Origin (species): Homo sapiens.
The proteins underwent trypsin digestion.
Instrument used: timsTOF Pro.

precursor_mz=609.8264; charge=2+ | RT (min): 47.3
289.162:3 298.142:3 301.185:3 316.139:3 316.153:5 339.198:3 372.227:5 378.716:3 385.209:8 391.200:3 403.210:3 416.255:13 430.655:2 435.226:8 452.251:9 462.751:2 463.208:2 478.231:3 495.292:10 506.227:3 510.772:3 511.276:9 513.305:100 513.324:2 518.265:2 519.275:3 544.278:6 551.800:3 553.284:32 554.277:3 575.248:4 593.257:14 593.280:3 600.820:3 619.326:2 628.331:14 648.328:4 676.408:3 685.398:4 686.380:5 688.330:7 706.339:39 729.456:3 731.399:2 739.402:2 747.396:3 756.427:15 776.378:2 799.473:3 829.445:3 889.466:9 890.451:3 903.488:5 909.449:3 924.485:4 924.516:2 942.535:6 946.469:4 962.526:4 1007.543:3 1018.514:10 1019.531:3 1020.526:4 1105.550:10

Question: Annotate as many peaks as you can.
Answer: b3-H2O (298.142), y3-H2O (301.185), b3 (316.153), y7^2+ (378.716), internal-DFK (391.200), y4 (416.255), y8^2+ (452.251), internal-SDFK (478.231), y5-H2O (495.292), internal-DFKD (506.227), y5 (513.305), y10-H2O^2+ (544.278), y10^2+ (553.284), p-H2O^2+ (600.820), y6 (628.331), b6-H2O (688.330), b6 (706.339), y7-NH3 (739.402), y7 (756.427), y8 (903.488), y9 (1018.514), y10 (1105.550)

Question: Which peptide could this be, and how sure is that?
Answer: ISDFKDPPTAK (99%)